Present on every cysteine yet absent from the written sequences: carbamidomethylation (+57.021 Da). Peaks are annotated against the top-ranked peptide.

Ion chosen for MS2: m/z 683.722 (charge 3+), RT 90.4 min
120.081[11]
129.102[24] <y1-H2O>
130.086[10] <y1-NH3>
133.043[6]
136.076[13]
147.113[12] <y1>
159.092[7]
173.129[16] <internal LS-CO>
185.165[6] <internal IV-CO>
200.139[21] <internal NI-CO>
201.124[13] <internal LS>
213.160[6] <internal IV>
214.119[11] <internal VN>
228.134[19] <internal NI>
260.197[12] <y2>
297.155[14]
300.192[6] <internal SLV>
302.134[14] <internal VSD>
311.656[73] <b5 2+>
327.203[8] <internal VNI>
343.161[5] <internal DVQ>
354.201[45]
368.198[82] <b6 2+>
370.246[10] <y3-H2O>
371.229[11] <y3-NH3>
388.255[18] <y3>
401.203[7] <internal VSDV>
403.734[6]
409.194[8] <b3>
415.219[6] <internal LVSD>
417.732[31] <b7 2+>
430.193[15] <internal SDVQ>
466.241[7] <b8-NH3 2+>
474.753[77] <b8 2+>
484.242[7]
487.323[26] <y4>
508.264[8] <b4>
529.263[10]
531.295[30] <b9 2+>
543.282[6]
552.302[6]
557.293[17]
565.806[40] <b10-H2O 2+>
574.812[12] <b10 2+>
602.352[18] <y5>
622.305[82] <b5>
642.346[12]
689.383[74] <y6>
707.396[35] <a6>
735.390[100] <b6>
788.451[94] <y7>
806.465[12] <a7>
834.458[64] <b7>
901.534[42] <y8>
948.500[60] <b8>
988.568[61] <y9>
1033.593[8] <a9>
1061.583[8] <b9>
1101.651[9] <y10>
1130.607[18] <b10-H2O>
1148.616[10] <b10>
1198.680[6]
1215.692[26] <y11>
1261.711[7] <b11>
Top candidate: RHDVNIVNLSLVSDVQIK, 99%
Share of listed intensity explained: 89% | Neutral mass: 2048.144 Da | Order not shown by the fragments: R1-D3

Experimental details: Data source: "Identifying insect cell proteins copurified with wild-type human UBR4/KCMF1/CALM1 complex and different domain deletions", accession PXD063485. The sample was sourced from Trichoplusia ni. Conditions of this sample: strain: High Five cells; material: purified recombinant human UBR4/KCMF1/CALM1 complex with copurified insect proteins; extract: HisTrap affinity and size-exclusion purification. Enzymatic digestion was performed using trypsin. Fragmentation by HCD; spectra measured on Orbitrap Exploris 480.